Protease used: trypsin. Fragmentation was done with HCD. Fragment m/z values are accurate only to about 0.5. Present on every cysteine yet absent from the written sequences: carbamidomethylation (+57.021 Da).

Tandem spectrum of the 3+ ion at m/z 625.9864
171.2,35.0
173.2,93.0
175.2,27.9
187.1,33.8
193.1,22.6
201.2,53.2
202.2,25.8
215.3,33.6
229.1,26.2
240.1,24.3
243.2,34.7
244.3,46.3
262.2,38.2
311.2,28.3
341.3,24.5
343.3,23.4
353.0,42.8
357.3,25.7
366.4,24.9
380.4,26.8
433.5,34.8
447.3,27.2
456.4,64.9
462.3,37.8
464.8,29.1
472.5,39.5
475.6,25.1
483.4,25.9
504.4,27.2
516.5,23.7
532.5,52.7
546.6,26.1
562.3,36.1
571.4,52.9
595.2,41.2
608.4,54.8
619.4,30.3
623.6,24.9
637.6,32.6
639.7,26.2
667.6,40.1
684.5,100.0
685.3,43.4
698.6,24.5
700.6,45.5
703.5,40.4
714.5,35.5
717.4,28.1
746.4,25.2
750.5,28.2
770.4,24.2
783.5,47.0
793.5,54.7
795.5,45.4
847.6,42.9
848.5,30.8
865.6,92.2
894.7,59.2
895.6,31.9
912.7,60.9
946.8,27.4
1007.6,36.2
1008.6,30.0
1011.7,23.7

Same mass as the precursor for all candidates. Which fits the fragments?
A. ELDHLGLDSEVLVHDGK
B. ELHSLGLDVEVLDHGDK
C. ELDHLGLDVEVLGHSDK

B, which is ELHSLGLDVEVLDHGDK.

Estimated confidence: confident, 99%
Fragment matches: {"684.5": "y6", "865.6": "b8 or b16^2", "456.4": "y4", "912.7": "y8", "571.4": "y5", "783.5": "y7", "685.3": "y6 13C", "262.2": "y2", "433.5": "b8^2", "215.3": "a2", "637.6": "b6", "750.5": "b7", "380.4": "b3", "770.4": "b14-H2O^2", "1011.7": "y9"}